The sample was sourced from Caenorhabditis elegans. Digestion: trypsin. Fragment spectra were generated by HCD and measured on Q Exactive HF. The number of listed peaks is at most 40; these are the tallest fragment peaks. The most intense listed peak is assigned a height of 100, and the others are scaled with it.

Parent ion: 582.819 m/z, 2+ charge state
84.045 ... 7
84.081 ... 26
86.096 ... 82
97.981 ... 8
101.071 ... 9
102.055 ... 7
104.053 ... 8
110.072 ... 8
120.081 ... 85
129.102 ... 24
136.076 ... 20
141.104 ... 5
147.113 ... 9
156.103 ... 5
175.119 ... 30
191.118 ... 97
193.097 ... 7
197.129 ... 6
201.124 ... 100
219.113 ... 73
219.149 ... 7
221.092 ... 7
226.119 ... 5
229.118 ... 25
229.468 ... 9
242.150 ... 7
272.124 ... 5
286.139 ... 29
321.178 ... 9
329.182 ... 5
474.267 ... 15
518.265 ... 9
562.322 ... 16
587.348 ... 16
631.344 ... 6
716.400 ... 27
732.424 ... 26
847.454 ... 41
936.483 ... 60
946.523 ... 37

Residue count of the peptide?
It contains 11 residues.

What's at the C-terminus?
Lysine, symbol K.

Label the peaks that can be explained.
84.045 Imm-Q-NH3 | 84.081 Imm-K-NH3 | 86.096 Imm-L/I | 101.071 Imm-Q | 120.081 Imm-F | 129.102 y1-H2O | 147.113 y1 | 191.118 a2 | 219.113 b2 | 242.150 internal LQ | 272.124 internal VDG | 286.139 internal DGL | 321.178 y3 | 329.182 internal LQS | 562.322 y5 | 716.400 b7 | 732.424 y7 | 847.454 y8 | 946.523 y9

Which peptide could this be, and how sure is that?
AFVDGLLQSSK, 99%

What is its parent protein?
Glutaredoxin-1 (glrx-10, Q9N456), residues 4 to 14.

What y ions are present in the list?
y1, y3, y5, y7, y8 and y9.